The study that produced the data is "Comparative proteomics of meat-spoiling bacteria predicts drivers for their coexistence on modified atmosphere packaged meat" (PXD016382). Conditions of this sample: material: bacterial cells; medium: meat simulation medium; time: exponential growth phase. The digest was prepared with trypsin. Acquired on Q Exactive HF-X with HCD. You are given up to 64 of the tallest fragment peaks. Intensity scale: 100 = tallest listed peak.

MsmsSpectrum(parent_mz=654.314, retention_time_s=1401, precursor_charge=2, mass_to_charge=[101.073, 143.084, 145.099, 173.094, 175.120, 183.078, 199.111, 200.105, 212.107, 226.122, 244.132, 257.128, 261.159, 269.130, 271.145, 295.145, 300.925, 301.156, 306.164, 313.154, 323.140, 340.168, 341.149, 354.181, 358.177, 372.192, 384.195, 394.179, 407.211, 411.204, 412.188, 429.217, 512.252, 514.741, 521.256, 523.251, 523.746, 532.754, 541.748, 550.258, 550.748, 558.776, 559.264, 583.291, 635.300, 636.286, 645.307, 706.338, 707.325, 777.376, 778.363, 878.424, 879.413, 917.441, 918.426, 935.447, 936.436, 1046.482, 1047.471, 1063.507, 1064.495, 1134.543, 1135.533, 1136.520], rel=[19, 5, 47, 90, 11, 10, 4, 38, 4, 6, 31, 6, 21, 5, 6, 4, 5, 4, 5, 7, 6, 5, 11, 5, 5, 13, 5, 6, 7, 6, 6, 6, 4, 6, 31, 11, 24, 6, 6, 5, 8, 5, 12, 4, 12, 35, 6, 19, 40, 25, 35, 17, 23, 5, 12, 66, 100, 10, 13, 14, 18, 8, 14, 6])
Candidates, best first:
1) TAAQGTAAN[Deamidated]NTMR [95%]
Modified residues: deamidation on N9
Monoisotopic mass: 1306.5936 Da
Explained intensity: 70%
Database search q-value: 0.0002
Measured neutral mass: 1306.613 Da
Order not shown by the fragments: T1-A2
Ions assigned:
* 101.073 = immonium Q
* 143.084 = int(AA)
* 145.099 = a2+
* 173.094 = b2+
* 175.120 = y1+
* 200.105 = int(AQ)
* 226.122 = b3-H2O+
* 244.132 = b3+
* 257.128 = int(AQG)
* 271.145 = int(AAQ)
* 301.156 = int(GTAA)
* 306.164 = y2+
* 354.181 = b4-H2O+
* 358.177 = int(AQGT)
* 372.192 = b4+
* 407.211 = y3+
* 411.204 = b5-H2O+
* 412.188 = b5-NH3+
* 429.217 = b5+
* 512.252 = b6-H2O+
* 521.256 = y4+
* 523.746 = y10-H2O++
* 532.754 = y10++
* 559.264 = y11-H2O++
* 583.291 = b7-H2O+
* 636.286 = y5+
* 645.307 = prec-H2O++
* 707.325 = y6+
* 778.363 = y7+
* 879.413 = y8+
* 918.426 = y9-H2O+
* 936.436 = y9+
* 1046.482 = y10-H2O+
* 1047.471 = y10-NH3+
* 1064.495 = y10+
* 1135.533 = y11+